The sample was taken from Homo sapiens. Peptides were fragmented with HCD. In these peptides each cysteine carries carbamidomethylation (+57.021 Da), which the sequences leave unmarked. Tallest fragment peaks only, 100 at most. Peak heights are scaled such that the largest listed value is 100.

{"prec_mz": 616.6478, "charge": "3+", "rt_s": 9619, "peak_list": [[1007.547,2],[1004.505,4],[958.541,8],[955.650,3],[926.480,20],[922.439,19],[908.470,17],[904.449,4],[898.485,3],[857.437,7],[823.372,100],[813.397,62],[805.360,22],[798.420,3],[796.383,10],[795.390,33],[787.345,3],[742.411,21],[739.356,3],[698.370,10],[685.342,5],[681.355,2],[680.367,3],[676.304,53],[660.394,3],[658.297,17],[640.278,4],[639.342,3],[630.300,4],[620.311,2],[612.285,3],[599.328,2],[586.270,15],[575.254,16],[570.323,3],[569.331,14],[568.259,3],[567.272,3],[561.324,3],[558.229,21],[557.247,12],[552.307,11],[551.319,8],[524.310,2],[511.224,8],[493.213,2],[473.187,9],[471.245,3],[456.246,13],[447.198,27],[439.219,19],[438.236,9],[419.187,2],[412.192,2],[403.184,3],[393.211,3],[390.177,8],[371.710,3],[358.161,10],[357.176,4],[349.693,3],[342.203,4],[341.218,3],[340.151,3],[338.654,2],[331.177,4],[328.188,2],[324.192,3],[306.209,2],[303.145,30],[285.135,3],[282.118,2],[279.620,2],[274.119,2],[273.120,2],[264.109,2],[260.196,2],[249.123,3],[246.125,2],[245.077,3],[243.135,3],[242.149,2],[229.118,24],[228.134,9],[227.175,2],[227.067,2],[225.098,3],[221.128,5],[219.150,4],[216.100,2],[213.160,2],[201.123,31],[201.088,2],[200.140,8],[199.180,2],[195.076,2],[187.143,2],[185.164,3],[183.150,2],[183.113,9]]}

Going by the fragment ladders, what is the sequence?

The precursor, m/z 616.6478 with charge state 3+, has neutral mass 1846.922 Da.

In the y series, reading runs from the C-terminus and begins at water plus a proton (19.018):
y2 303.145: +284.127 = possibly F + H (order not shown)
y3 390.177: +87.032 = S
y4 447.198: +57.021 = G
y5 575.254: +128.056 = Q
y6 676.304: +101.050 = T
y7 823.372: +147.068 = F
y8 922.439: +99.067 = V
Taking the last y ion from MH+ leaves 925.49 = an unread stretch

b ions, from the N-terminus, starting at a proton (1.007):
b2 228.134: +227.127 = possibly A + R, or L/I + N, or Q + V (order not shown)
b3 341.218: +113.084 = L/I
b4 456.246: +115.028 = D
b5 569.331: +113.085 = L/I
b6 698.370: +129.039 = E
b7 813.397: +115.027 = D
b8 926.480: +113.083 = L/I

What the steps support is (227.127 Da)LDLEDLVFTQGS(284.127 Da); they leave the rest open. I and L are not distinguished.

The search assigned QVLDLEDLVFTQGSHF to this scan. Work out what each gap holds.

Gap 227.127 -> QV (227.127)
Gap 284.127 -> HF (284.127)
Peptide mass: 1846.910 Da (calculated).

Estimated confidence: 99%
Fragment annotation: 185.164: internal-VL-CO, 200.140: a2, 201.123: internal-LD-CO, 213.160: internal-VL, 221.128: internal-FT-CO, 225.098: internal-SH, 227.067: internal-ED-H2O, 228.134: b2, 229.118: internal-LD, 243.135: internal-LE, 245.077: internal-ED, 249.123: internal-FT, 264.109: internal-GSH-H2O, 273.120: internal-QGS, 279.620: y5-NH3++, 282.118: internal-GSH, 285.135: y2-H2O, 303.145: y2, 324.192: b3-NH3, 328.188: internal-VLD, 338.654: y6++, 340.151: internal-DLE-H2O, 341.218: b3, 342.203: internal-LDL, 358.161: internal-DLE, 390.177: y3, 403.184: y7-H2O++, 412.192: y7++, 438.236: b4-H2O, 439.219: b4-NH3, 447.198: y4, 456.246: b4, 471.245: internal-LDLE, 473.187: internal-DLED, 551.319: b5-H2O, 552.307: b5-NH3, 557.247: y5-H2O, 558.229: y5-NH3, 567.272: y10-NH3++, 569.331: b5, 575.254: y5, 658.297: y6-H2O, 676.304: y6, 680.367: b6-H2O, 698.370: b6, 795.390: b7-H2O, 805.360: y7-H2O, 813.397: b7, 823.372: y7, 898.485: a8, 908.470: b8-H2O, 922.439: y8, 926.480: b8, 1007.547: b9-H2O